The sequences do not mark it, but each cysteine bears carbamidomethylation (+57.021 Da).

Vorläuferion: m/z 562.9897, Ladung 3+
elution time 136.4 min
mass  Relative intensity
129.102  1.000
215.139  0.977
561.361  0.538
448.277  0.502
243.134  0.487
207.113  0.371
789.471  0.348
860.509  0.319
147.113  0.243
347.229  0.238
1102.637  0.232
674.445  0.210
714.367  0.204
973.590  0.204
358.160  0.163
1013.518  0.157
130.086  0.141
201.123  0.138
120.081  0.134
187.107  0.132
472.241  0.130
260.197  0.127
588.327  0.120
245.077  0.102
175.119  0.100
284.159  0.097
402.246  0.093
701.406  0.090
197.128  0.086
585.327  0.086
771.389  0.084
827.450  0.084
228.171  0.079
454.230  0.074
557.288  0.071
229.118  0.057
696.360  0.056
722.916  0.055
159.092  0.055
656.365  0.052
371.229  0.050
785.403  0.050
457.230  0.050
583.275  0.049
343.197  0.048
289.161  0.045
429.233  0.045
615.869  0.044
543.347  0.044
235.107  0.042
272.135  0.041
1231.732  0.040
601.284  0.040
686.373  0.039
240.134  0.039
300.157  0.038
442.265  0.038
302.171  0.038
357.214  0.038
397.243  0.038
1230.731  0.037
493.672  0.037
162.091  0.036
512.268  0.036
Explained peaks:
129.102,y1-18
215.139,a2
561.361,y5
448.277,y4
243.134,b2
789.471,y7
860.509,y8
147.113,y1
347.229,y3
1102.637,y10
674.445,y6
714.367,b6
973.590,y9
358.160,b3
1013.518,b9
130.086,y1-17
201.123,internal SL
472.241,internal EDVK
260.197,y2
245.077,internal ED
284.159,b5-18^2
585.327,b5
827.450,b7
228.171,internal VK
229.118,internal DI
696.360,b6-18
722.916,y13^2
371.229,internal KEI
457.230,b4
343.197,internal DVK
429.233,a4
615.869,y11^2
543.347,y5-18
1231.732,y11 isotope
686.373,a6
300.157,internal IAD
442.265,internal KEIA
302.171,internal LTS
357.214,internal VKE
1230.731,y11
Candidates:
1. LEDVKEIADILTSLK [near certain]
Mods: none | Elemental formula: C75H131N17O26 | Calculated mass: 1685.9451 Da | Bonds covered: 13 of 14 | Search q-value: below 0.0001 | Protein match: Uncharacterized protein (LtaPh_3021500, A0A640KTF1) | Measured neutral mass: 1685.947 Da

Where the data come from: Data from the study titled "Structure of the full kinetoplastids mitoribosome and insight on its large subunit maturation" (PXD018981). Species listed for the study: Leishmania tarentolae and Trypanosoma cruzi cruzi. For digestion, trypsin was used. Which instrument and fragmentation? Q Exactive and HCD.